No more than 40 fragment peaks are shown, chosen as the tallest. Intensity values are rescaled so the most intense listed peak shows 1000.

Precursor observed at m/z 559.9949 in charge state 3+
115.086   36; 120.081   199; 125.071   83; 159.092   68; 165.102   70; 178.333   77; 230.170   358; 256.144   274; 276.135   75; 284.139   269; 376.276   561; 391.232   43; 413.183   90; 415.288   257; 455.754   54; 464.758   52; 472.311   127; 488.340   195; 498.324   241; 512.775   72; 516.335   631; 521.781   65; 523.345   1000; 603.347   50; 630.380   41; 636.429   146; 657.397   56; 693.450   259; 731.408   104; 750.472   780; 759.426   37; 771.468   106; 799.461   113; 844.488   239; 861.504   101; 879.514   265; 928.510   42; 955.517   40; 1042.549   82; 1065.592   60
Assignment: K(tmt)GTPWEGGLFK(tmt) (tentative) / (tmt)-KGTPWEGGLFK(tmt) (doubtful)
The site of the modification is ambiguous.
Protein: SUMO-conjugating enzyme UBC9 (UBE2I, P63279)
Residues: 49-59
Fragment matches for the leading candidate: immonium F (120.081), immonium W (159.092), tag ion (230.170), internal PW-CO (256.144), internal PW (284.139), y1 (376.276), b5-H2O^2 (391.232), internal PWE (413.183), b2 (415.288), b6-H2O^2 (455.754), b6^2 (464.758), a3 (488.340), b3-H2O (498.324), b8-H2O^2 (512.775), b3 (516.335), b8^2 (521.781), y2 (523.345), y3 (636.429), y4 (693.450), y5 (750.472), a5 (771.468), b5 (799.461), y6-H2O (861.504), y6 (879.514), b6 (928.510), b8 (1042.549), y7 (1065.592)

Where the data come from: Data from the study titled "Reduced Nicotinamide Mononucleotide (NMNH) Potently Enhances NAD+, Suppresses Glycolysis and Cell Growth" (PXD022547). Source species: Homo sapiens. Digestion was done with trypsin. Instrument and fragmentation method: Orbitrap Fusion Lumos, HCD.